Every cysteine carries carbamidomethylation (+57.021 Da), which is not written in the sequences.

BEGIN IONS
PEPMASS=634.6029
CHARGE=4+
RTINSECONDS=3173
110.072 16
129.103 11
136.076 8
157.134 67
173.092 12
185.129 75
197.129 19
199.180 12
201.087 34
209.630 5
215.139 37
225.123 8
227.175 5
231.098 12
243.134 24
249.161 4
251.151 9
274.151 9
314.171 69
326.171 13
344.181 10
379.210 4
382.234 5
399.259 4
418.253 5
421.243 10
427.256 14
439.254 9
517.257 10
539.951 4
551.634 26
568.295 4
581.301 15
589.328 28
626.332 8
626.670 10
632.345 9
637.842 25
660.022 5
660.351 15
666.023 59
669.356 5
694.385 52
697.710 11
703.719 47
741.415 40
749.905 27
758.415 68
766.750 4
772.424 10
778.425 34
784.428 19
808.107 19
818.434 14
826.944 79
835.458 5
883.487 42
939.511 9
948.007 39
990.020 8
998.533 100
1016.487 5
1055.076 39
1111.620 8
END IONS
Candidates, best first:
  IAELLTELHQLIKQTQEERSR (99%)
Modifications: none
Molecular formula: C109H187N33O36
Precursor error: +0.3 ppm
Share of listed intensity explained: 88%
Bond coverage: 15 of 20
Measured neutral mass: 2534.382 Da
Order taken from the database: Q14-E17, R19-R21
Fragment annotation: 998.533 is y16^2 | 826.944 is y13^2 | 185.129 is b2 | 314.171 is b3 | 758.415 is y12^2 | 157.134 is a2 | 666.023 is y16^3 | 694.385 is y11^2 | 703.719 is y17^3 | 883.487 is y14^2 | 741.415 is y18^3 | 1055.076 is y17^2 | 948.007 is y15^2 | 215.139 is int(LT) | 201.087 is int(AE) | 589.328 is y14^3 | 749.905 is y12-NH3^2 | 551.634 is y13^3 | 637.842 is y10^2 | 243.134 is int(EL) | 784.428 is y19^3 | 808.107 is y20^3 | 197.129 is int(LT-H2O) | 110.072 is imm(H) | 581.301 is y9^2 | 818.434 is y13-NH3^2 | 427.256 is b4 | 326.171 is int(LTE-H2O) | 199.180 is int(LL-CO) | 173.092 is int(AE-CO) | 231.098 is int(TE) | 517.257 is y8^2 | 344.181 is int(LTE) | 251.151 is int(LH) | 632.345 is y15^3 | 274.151 is y4^2 | 225.123 is int(EL-H2O) | 990.020 is y16-NH3^2 | 1111.620 is y18^2 | 209.630 is y3^2 | 418.253 is y3 | 227.175 is int(LL) | 399.259 is a4 | 379.210 is int(LHQ)

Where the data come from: Derived from Homo sapiens. Protein cleavage by trypsin. Frag. method: HCD.